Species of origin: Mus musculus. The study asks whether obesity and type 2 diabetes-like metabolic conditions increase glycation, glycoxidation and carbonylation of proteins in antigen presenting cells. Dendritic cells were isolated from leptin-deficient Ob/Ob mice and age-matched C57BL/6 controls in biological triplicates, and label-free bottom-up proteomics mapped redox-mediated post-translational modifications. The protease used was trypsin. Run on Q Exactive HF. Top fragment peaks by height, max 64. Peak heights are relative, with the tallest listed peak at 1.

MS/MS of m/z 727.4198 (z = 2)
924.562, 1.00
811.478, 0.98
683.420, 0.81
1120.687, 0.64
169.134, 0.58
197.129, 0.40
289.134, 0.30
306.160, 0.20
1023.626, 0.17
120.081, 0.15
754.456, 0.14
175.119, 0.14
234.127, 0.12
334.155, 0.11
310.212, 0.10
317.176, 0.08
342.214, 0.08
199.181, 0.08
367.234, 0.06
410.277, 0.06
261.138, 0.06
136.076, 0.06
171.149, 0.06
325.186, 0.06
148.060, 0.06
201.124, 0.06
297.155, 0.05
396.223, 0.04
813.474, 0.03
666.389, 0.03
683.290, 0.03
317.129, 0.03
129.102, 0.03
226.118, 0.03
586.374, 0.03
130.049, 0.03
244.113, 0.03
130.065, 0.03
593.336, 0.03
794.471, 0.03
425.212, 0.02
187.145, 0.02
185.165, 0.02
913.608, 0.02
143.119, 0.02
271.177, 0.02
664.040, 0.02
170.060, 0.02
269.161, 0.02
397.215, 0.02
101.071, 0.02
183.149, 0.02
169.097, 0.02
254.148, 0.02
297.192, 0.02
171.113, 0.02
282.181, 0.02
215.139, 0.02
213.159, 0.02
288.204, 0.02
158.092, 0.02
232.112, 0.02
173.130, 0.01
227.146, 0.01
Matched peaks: 175.12 y1 +R; 288.20 y2 +L; 683.42 y7; 342.21 y7(2+); 754.46 y8 +A; 811.48 y9 +G; 924.56 y10 +L; 1023.63 y11 +V; 1120.69 y12 +P; 334.16 b2 +WF; 158.09 y1-NH3; 271.18 y2-NH3; 666.39 y7-NH3; 306.16 a2; 143.12 int LG-CO; 169.10 int AP; 169.13 int PV-CO; 171.11 int LG; 185.17 int VL-CO; 197.13 int PV; 213.16 int VL; 226.12 int GAP; 297.16 int GAPA; 310.21 int PVL; 367.23 int PVLG; 396.22 int PAGAV; 120.08 immonium F
Proposed sequence: WFPVLGAPAGAVLR [firm]
Molecular formula: C71H108N18O15
Calculated monoisotopic mass: 1452.8242 Da
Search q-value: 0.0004
Source protein: RAS protein activator like-3 (Rasal3, Q8C2K5)
Residues: 429-442
Stretches of unproven order: W1-F2, P8-V12